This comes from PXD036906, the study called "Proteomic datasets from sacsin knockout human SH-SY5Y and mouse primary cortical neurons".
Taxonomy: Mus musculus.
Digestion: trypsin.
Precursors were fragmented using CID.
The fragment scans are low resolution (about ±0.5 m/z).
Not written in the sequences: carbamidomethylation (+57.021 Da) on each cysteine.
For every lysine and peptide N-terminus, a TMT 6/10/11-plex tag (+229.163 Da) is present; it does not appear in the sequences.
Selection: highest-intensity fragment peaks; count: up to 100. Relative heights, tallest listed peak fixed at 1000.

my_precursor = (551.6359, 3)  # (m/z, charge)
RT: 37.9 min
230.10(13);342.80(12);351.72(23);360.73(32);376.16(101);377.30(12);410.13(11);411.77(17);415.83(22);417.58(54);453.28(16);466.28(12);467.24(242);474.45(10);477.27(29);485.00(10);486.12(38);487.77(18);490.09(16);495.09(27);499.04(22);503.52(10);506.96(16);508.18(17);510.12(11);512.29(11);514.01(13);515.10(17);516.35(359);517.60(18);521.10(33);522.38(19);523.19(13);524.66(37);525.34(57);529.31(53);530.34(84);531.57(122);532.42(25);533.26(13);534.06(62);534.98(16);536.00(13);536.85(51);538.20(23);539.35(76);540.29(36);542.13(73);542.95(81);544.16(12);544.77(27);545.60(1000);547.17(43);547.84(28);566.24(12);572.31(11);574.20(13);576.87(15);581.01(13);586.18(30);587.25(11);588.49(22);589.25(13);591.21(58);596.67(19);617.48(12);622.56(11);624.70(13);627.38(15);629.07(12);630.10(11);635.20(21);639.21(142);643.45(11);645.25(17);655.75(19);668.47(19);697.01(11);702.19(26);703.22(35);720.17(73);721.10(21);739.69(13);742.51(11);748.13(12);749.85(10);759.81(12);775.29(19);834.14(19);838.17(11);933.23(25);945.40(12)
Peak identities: 545.60: precursor-H2O+++, 467.24: b(7)++ or y(6)++, 639.21: b(10)++, 531.57: b(8)++ or y(7)-H2O++, 376.16: y(1), 720.17: y(4), 591.21: y(3), 417.58: b(6)++, 477.27: y(2), 702.19: y(4)-H2O, 933.23: b(7), 377.30: y(1) M+1
Proposed peptide: GESAM[+15.9949]LVENTK
Conf.: almost certain, 99%
Modifications: oxidation on M5 | Intensity explained: 47% | Bond coverage: 5 of 10 | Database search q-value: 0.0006 | From protein: Reticulon-4 (Rtn4, Q99P72)